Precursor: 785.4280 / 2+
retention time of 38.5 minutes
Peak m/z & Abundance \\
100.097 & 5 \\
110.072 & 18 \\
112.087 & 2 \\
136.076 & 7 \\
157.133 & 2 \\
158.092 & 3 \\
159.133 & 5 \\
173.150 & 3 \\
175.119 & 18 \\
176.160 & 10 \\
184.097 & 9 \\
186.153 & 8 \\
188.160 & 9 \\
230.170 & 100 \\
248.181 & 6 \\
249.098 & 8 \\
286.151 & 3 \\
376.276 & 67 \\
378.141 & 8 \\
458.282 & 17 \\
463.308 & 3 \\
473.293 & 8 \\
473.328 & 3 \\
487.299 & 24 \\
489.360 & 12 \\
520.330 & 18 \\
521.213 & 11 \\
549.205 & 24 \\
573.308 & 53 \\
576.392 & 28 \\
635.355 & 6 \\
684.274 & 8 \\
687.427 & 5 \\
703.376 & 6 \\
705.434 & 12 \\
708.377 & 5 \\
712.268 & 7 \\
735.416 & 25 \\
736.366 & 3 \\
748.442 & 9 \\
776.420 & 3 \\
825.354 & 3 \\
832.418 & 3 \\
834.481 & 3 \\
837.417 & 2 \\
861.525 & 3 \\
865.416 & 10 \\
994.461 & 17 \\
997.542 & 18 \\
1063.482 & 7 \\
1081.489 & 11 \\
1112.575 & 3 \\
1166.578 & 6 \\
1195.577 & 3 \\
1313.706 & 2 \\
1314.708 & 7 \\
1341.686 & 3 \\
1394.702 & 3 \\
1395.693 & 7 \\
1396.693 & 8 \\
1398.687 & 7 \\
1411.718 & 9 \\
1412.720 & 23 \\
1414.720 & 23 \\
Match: (tmt)-K(succ)DYEESIK(tmt)
Confidence: 90%
Elemental formula: C64[13C]8H114N12[15N]2O24 | Precursor error: +4.8 ppm | Share of listed intensity explained: 51% | Bond coverage: 7 of 7 | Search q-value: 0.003 | Protein match: Nebulin (Neb, A0A571BF58) | Location: 6698-6705 | Species: Mus musculus | Precursor neutral mass: 1568.841 Da | Order not shown by the fragments: none
Peak labels: 376.276: y1; 489.360: y2; 576.392: y3; 705.434: y4; 834.481: y5; 997.542: y6; 1112.575: y7; 458.282: b1; 573.308: b2; 736.366: b3; 865.416: b4; 994.461: b5; 1081.489: b6; 687.427: y4-18; 1063.482: b6-18; 708.377: a3; 837.417: a4; 776.420: precursor-18^2+; 136.076: Imm-Y; 230.170: whole tag

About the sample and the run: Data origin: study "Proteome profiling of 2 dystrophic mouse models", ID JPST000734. Origin (species): Mus musculus. Sample details: strain: C57BL/6 background; material: tibialis anterior muscle; health: mixed: healthy and Duchenne muscular dystrophy models; time: 16 weeks of age; multiplexed genotypes: wild type, mdx, mdx52 (3 mice each); fraction: IEF fraction 19. enzyme=trypsin. The fragmentation method was HCD, and the measurements were made on Q Exactive.